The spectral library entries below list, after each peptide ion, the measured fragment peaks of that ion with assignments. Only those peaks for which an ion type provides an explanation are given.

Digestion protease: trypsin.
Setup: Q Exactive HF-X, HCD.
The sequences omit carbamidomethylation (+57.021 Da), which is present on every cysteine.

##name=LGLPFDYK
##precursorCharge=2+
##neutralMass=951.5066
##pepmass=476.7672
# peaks
120.083 (8) "imm F"
129.104 (15) "y1-H2O"
130.088 (7) "y1-NH3"
136.078 (4) "imm Y"
143.120 (7) "a2"
147.115 (17) "y1"
171.115 (24) "b2"
183.151 (5) "int. LP-CO"
211.147 (4) "int. LP"
217.137 (12) "int. PF-CO"
245.132 (15) "int. PF"
284.200 (5) "b3"
310.180 (39) "y2"
335.170 (17) "y5 2+"
360.160 (43) "int. PFD"
425.208 (16) "y3"
523.225 (11) "int. PFDY"
572.279 (11) "y4"
651.321 (5) "y5-H2O"
669.333 (100) "y5"
782.419 (7) "y6"
839.440 (24) "y7"
ID confidence: secure